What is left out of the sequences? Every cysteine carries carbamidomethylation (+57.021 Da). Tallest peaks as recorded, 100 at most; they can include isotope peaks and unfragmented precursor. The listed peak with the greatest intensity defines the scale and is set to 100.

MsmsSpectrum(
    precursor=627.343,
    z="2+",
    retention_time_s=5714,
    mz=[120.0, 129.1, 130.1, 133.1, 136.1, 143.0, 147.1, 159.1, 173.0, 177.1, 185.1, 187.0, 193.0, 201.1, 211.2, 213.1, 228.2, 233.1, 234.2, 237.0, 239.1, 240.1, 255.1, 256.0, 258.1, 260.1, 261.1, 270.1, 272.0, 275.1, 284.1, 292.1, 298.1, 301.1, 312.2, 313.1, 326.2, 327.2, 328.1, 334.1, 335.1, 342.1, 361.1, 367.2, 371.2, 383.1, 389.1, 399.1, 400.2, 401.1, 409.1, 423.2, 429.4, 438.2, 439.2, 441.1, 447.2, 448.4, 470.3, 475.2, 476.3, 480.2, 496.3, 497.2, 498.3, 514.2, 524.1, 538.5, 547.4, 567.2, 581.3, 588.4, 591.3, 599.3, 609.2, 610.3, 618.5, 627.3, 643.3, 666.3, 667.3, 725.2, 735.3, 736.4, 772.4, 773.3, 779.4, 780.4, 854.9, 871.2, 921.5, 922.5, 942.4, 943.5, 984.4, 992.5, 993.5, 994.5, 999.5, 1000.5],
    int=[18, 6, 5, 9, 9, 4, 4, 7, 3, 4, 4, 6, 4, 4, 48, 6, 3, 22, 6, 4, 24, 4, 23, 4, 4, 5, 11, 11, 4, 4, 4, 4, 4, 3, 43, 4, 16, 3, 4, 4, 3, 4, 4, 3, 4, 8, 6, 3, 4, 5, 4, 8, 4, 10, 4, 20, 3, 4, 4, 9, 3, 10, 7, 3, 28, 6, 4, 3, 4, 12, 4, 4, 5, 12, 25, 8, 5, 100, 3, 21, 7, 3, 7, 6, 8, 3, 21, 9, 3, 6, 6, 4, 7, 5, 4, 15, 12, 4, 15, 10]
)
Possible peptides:
1. [+27.9949]-ILGYIVEYQK	probable
PTMs: formylation on the N-terminus
Chemical formula: C60H92N12O17
Monoisotopic mass: 1252.6703 Da
Explained intensity: 27%
Bonds covered: 8 of 9
From protein: Titin (TTN, Q8WZ42)
Residues: 18071-18080
Taxon: Homo sapiens
Neutral mass: 1252.671 Da
Fragment annotation: 129.1 y1-H2O+, 136.1 Y immonium, 147.1 y1+, 237.0 b2-H2O+, 255.1 b2+, 258.1 y2-NH3+, 275.1 y2+, 284.1 a3+, 312.2 b3+, 438.2 y3+, 447.2 a4+, 475.2 b4+, 476.3 b4+ isotope, 567.2 y4+, 588.4 b5+, 618.5 prec-H2O++, 666.3 y5+, 667.3 y5+ isotope, 779.4 y6+, 780.4 y6+ isotope, 942.4 y7+, 943.5 y7+ isotope, 999.5 y8+, 1000.5 y8+ isotope

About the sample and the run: The sample was obtained from Homo sapiens. Sample details: material: skeletal muscle biopsy; clinical group: healthy (no neuromuscular disorder); extract: whole tissue protein lysate, tryptic digest. Proteins were proteolysed with trypsin. Spectra were recorded on Orbitrap Fusion Lumos using HCD fragmentation. The fragment scans are low resolution (about ±0.5 m/z).